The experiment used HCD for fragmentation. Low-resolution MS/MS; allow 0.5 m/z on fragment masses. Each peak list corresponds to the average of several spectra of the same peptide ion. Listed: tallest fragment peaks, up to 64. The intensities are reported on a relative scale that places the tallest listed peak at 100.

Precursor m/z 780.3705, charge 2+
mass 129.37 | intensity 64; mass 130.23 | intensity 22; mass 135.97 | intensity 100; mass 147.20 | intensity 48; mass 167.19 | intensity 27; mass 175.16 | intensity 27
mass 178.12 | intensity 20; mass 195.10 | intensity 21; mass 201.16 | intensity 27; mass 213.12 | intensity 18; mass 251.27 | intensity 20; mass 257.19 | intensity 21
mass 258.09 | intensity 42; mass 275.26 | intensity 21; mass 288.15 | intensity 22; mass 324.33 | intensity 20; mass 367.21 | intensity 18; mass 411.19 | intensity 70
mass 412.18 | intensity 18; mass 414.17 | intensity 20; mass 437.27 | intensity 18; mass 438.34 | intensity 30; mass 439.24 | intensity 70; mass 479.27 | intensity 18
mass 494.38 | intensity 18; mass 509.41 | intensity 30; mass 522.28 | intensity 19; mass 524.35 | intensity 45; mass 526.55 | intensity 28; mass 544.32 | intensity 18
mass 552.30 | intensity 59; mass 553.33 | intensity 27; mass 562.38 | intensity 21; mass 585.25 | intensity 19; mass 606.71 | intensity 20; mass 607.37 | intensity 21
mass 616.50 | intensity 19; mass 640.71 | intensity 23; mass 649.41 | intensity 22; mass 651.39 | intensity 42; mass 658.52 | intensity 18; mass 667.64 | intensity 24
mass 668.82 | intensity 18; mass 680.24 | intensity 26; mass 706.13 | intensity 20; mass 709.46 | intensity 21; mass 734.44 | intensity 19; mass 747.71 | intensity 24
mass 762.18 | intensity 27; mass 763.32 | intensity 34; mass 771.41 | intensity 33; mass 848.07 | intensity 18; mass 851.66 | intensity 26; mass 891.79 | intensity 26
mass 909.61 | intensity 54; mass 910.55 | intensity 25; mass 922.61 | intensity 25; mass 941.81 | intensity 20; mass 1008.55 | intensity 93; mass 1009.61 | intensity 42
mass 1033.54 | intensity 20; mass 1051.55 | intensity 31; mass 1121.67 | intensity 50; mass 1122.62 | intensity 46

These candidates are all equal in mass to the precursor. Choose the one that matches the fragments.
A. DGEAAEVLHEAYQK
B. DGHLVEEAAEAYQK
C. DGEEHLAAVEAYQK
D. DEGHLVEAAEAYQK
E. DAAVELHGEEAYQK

D, namely DEGHLVEAAEAYQK. The b and y ions that match come to 9 for A, 13 for B, 9 for C, 16 for D and 10 for E.

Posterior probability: 0.99
Fragment annotation:
- 135.97: Y immonium
- 147.20: y1
- 257.19: y2-H2O
- 275.26: y2
- 411.19: a4
- 438.34: y3
- 439.24: b4
- 509.41: y4
- 524.35: a5
- 552.30: b5
- 553.33: b5 13C
- 651.39: b6
- 658.52: y12++
- 709.46: y6
- 771.41: prec-H2O++
- 909.61: y8
- 910.55: y8 13C
- 922.61: b9
- 1008.55: y9
- 1009.61: y9 13C
- 1033.54: b10-H2O
- 1051.55: b10
- 1121.67: y10